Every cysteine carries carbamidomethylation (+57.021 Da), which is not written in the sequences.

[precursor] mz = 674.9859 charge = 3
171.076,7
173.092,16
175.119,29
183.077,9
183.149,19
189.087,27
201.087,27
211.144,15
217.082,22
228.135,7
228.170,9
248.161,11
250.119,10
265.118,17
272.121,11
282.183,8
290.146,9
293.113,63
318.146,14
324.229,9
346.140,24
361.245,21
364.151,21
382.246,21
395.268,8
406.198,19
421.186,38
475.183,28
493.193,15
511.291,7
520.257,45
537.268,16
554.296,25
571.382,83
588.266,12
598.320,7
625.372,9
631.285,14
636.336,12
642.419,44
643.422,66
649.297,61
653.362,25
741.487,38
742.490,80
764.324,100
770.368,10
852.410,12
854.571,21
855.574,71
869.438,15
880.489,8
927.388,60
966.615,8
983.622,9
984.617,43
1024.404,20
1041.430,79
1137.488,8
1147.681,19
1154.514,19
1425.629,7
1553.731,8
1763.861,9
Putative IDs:
1) SEPIK[Carbamyl]GDVLNYDEVMDR (90%)
Molecular formula: C85H135N23O32S
Calculated monoisotopic mass: 2021.9364 Da
Precursor error: -0.3 ppm
Bond coverage: 12 of 16
Observed mass: 2021.936 Da
Ions assigned: 175.119 [y1] | 189.087 [a2] | 217.082 [b2] | 290.146 [y2] | 382.246 [internal-PIK[Carbamyl]] | 421.186 [y3] | 475.183 [internal-DEVM] | 511.291 [internal-EPIK[Carbamyl]] | 520.257 [y4] | 554.296 [internal-PIK[Carbamyl]GD] | 598.320 [b5] | 631.285 [y5-H2O] | 649.297 [y5] | 653.362 [internal-PIK[Carbamyl]GDV] | 764.324 [y6] | 770.368 [b7] | 852.410 [b8-NH3] | 869.438 [b8] | 927.388 [y7] | 1024.404 [y8-NH3] | 1041.430 [y8] | 1137.488 [y9-NH3] | 1154.514 [y9] | 1425.629 [y12]

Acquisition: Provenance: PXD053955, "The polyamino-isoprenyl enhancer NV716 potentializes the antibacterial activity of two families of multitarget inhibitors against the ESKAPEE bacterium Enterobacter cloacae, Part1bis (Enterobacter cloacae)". Sample source (organism): Enterobacter cloacae. Conditions of this sample: strain: ATCC 23355; material: cell lysate; extract: streptavidin enrichment of click-labelled proteins. Digestion of the proteins employed trypsin. Spectra were acquired on Q Exactive Plus. Fragment m/z values are singly charged equivalents where a charge could be assigned, and as recorded otherwise.